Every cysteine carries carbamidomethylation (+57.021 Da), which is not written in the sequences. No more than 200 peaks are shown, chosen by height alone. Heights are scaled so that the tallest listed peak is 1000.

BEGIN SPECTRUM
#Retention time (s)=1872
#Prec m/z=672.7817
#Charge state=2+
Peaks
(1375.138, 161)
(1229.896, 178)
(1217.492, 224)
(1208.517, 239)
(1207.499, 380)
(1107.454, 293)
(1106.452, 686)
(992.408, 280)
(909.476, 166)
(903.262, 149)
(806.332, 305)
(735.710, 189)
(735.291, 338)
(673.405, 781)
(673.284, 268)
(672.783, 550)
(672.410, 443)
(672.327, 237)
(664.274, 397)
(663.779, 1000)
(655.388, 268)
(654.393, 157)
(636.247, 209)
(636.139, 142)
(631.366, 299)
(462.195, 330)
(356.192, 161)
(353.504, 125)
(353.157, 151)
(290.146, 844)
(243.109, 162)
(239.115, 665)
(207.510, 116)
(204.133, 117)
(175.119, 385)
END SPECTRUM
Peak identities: y1 = 175.119; y2 = 290.146; y4 = 462.195; y7 = 735.291; y8 = 806.332; y9 = 992.408; y10 = 1106.452; y11 = 1207.499; b2 = 239.115; b3 = 353.157; precursor-H2O++ = 663.779; precursor++ = 672.783; precursor++ isotope = 673.284; y10 isotope = 1107.454
Call: HTNWAGTDGDDR [very strong]
Monoisotopic mass: 1343.5491 Da
Intensity explained: 57%
Cleavages seen: 8 of 11
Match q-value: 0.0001

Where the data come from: Sample from Aquifex aeolicus. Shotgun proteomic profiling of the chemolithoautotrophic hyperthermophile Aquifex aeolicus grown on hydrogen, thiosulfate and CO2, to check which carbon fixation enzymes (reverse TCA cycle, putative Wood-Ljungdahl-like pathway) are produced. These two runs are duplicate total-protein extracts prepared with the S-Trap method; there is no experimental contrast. Conditions of this sample: strain: VF5; material: cells; medium: SME mineral medium with thiosulfate under H2/CO2; time: late exponential phase; extract: total protein extract (5% SDS), S-Trap digestion. Proteins were proteolysed with trypsin. Tandem mass spectra were obtained on Q Exactive by means of HCD fragmentation.